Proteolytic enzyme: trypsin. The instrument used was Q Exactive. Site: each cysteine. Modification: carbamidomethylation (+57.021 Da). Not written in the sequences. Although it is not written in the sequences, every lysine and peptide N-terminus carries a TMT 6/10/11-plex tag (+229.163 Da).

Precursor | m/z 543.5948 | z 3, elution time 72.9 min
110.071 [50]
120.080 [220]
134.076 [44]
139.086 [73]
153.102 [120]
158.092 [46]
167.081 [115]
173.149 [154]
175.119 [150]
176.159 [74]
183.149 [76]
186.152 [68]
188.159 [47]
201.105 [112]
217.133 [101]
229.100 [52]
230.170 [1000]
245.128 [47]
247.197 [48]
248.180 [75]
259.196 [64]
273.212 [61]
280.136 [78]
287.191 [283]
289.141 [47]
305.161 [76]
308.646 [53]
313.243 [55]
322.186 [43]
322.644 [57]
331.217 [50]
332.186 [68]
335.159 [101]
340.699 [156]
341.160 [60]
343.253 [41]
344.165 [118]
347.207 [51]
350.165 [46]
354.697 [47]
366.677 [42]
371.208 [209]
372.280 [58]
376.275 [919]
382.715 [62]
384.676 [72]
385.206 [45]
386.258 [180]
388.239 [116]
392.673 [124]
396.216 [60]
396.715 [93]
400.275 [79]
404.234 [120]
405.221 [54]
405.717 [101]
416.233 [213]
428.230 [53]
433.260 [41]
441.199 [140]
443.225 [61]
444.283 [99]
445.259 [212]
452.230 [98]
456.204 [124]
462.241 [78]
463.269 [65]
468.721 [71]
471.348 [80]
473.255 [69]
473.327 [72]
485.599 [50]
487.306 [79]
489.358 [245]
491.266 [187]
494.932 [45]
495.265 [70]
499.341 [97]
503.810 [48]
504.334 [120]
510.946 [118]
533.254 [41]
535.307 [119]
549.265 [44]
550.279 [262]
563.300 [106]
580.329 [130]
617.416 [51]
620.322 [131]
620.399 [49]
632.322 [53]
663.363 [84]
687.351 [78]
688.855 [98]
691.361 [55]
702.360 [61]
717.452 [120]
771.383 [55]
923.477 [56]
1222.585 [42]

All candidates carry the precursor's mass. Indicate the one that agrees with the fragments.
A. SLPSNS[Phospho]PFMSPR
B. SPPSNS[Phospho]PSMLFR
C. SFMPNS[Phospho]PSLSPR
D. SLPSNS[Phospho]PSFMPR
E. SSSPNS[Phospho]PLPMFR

SSSPNS[Phospho]PLPMFR (E). b and y ions with a match: 1 for A, 2 for B, 1 for C, 2 for D and 8 for E.

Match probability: 99%
Peaks accounted for:
| m/z | ion |
|---|---|
| 120.080 | F immonium |
| 158.092 | y1-NH3 |
| 175.119 | y1 |
| 230.170 | whole tag |
| 305.161 | y2-NH3 |
| 322.186 | y2 |
| 332.186 | y5++ |
| 404.234 | b2 |
| 463.269 | a3 |
| 473.255 | b3-H2O |
| 491.266 | b3 |
| 533.254 | y4-NH3 |
| 550.279 | y4 |
| 663.363 | y5 |
| 702.360 | b5 |
| 771.383 | b6-H3PO4 |